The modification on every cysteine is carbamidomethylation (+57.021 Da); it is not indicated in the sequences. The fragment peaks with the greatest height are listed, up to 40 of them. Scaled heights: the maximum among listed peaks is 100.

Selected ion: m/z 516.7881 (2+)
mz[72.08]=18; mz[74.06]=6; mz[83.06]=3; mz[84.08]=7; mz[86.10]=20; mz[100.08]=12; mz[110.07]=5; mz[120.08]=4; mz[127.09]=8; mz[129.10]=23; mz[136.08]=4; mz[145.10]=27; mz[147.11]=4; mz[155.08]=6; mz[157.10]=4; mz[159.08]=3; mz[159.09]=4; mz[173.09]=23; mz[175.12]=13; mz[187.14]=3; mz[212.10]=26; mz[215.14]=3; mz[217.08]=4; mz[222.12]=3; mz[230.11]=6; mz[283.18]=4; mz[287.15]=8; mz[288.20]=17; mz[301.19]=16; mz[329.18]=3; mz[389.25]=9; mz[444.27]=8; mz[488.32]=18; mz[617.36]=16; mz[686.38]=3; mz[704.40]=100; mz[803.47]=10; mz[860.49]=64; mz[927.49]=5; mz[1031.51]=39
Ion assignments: 175.12 (y1), 288.20 (y2), 389.25 (y3), 488.32 (y4), 617.36 (y5), 704.40 (y6), 803.47 (y7), 860.49 (y8), 173.09 (b2), 230.11 (b3), 329.18 (b4), 686.38 (y6-H2O), 155.08 (b2-H2O), 212.10 (b3-H2O), 145.10 (a2), 301.19 (a4), 129.10 (internal GV-CO), 157.10 (internal GV), 159.08 (internal TG), 187.14 (internal TI-CO), 215.14 (internal TI), 217.08 (internal SE), 72.08 (immonium V), 74.06 (immonium T), 86.10 (immonium L/I)
Rank 1: ATGVSEVTIR (confident, 99%)
Mods: none; Formula: C43H77N13O16; Calculated mass: 1031.5611 Da; Intensity explained: 79%; Backbone bonds with an ion: 8 of 9; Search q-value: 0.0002; Residues whose order the peaks leave open: A1-T2

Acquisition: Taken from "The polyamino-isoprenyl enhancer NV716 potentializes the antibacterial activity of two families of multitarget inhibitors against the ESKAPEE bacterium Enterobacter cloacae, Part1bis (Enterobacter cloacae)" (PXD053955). Material from Enterobacter cloacae was analysed. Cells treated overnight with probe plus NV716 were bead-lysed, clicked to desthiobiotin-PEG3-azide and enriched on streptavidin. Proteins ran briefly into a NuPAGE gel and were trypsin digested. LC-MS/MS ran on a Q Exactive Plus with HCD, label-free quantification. Sample conditions: strain: ATCC 23355; material: cell lysate; extract: streptavidin enrichment of click-labelled proteins. Digestion enzyme: trypsin. Which instrument? Q Exactive Plus. These are deconvoluted peaks, so an ion of higher charge, the precursor included, can appear at its 1+ m/z.